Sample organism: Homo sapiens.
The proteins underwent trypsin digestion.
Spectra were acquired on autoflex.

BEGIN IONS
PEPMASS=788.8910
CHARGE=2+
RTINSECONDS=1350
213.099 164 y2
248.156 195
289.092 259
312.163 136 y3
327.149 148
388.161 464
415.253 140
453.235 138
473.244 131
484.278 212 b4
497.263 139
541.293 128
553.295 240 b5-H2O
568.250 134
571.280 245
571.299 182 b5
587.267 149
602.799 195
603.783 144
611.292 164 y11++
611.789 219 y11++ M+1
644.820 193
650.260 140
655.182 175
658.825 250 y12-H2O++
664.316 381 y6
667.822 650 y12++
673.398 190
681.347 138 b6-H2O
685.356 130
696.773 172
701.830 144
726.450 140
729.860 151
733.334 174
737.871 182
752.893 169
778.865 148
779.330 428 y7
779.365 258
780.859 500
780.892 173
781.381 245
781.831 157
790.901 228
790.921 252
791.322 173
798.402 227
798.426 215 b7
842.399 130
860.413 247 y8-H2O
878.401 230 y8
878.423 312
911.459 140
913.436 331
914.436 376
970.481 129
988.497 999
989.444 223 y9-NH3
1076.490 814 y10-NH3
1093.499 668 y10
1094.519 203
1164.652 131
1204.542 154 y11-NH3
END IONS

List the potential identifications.
LEIQSQVDSQHVGH, 0.99